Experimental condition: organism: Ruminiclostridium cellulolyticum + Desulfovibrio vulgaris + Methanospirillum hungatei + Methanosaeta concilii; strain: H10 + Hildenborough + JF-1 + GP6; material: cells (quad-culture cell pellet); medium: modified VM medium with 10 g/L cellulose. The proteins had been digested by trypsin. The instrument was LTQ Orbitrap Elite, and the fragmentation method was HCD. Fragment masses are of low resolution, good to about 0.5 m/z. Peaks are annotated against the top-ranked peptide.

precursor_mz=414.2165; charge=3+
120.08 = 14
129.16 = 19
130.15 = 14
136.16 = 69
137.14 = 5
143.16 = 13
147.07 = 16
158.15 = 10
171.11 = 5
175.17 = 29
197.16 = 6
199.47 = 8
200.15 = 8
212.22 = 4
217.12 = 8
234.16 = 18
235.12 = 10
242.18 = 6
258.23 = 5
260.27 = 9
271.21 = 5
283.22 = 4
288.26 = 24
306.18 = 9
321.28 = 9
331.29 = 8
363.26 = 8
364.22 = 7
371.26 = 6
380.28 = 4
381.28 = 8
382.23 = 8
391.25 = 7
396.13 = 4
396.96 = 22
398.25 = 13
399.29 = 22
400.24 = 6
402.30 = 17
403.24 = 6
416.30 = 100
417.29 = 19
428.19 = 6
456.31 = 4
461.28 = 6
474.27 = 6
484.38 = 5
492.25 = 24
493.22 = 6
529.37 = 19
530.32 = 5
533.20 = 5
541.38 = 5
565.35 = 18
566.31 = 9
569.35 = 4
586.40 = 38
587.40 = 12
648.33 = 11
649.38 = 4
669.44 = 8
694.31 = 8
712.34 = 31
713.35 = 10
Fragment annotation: Y immonium (136.16), y1-NH3 (158.15), y1 (175.17), b2-H2O (258.23), y2-NH3 (271.21), y2 (288.26), b3 (363.26), y3-H2O (398.25), y3-NH3 (399.29), y3-NH3 M+1 (400.24), y3 (416.30), y3 M+1 (417.29), b4 (492.25), b4 M+1 (493.22), y4 (529.37), y4 M+1 (530.32), y5 (586.40), y5 M+1 (587.40), b6-H2O (694.31), b6 (712.34), b6 M+1 (713.35)
What it could be:
1. KM[+15.9949]SEYGIQLR, probability 0.99
PTMs: oxidation on M2
Theoretical neutral mass: 1239.6282 Da
Intensity explained: 55%
Bond coverage: 7 of 9
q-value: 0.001
From protein: Small ribosomal subunit protein uS4 (rpsD, B8I807)
Protein positions: 49-58
Residues whose order the peaks leave open: K1-S3